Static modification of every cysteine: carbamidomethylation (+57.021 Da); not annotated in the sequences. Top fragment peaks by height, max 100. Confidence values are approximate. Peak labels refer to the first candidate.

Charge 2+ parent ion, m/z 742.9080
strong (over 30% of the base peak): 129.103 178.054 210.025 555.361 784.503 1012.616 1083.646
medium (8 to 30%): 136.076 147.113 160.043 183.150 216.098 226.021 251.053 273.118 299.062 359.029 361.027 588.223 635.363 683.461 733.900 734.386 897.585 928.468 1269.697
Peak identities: b(2) = 216.098, b(3) = 273.118, y(5) = 555.361, b(6) = 588.223, y(12)^2 = 635.363, y(6) = 683.461, precursor-18^2 = 733.900, precursor-17^2 = 734.386, y(7) = 784.503, y(8) = 897.585, y(9) = 1012.616, y(10) = 1083.646, y(12) = 1269.697
Ranked matches:
1. TNGEADITKPLLGR | 99%
PTMs: none
Monoisotopic mass: 1483.7995 Da
Precursor mass error: +1.3 ppm
Explained intensity: 52%

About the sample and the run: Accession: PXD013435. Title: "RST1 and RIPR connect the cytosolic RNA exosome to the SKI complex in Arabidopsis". Sample source (organism): Arabidopsis thaliana. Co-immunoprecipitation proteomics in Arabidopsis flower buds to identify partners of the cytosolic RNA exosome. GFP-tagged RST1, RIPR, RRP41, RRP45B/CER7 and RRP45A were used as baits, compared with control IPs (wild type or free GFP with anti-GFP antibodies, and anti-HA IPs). Proteolytic enzyme: trypsin. Recorded on Q Exactive.